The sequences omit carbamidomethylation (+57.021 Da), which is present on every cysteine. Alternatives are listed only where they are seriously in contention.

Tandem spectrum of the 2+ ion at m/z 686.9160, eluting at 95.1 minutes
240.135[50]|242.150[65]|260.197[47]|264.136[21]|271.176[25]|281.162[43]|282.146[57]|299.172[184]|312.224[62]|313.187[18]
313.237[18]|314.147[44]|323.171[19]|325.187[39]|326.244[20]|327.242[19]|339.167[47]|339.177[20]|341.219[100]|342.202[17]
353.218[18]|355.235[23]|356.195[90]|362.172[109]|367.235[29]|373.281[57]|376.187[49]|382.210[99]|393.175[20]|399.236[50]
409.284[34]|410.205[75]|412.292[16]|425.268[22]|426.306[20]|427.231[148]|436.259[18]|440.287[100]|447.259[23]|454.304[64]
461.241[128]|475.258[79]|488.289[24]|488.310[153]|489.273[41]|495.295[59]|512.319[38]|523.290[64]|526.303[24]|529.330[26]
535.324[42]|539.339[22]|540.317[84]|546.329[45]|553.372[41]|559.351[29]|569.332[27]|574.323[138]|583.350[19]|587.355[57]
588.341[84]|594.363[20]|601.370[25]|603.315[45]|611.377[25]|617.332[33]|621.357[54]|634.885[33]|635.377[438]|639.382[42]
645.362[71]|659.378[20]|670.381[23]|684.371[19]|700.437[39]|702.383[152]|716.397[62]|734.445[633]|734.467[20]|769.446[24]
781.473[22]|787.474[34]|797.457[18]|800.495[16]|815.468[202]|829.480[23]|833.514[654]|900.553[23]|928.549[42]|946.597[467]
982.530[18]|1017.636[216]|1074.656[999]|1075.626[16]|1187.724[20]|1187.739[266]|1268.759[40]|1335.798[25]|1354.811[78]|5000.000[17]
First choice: NALGALVVFDLLK
Estimated confidence: low, 50%
Alternatives: NALGALVVFDILK (low, 50%)
Precursor neutral mass: 1371.817 Da
Annotation (best match): ALG internal (242.150), y2 (260.197), a3 (271.176), b3-H2O (281.162), b3-NH3 (282.146), b3 (299.172), ALGA internal (313.187), b4-NH3 (339.167), GALV internal (341.219), DLL internal (342.202), LGAL internal (355.235), b4 (356.195), VFD internal (362.172), y3 (373.281), FDL internal (376.187), a5 (399.236), b5-NH3 (410.205), b5 (427.231), VVFD internal (461.241), VFDL internal (475.258), y4 (488.310), FDLL internal (489.273), a6 (512.319), b6-NH3 (523.290), b6 (540.317), y5 (635.377), b7 (639.382), y6 (734.445), y7 (833.514), y8 (946.597), b10-H2O (982.530), y9 (1017.636), y10 (1074.656), y11 (1187.739)

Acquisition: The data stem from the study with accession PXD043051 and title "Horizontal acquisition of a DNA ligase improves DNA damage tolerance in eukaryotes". The origin of the sample is Adineta vaga. Protein digestion was performed with trypsin. The experiment used timsTOF Pro as its mass spectrometer.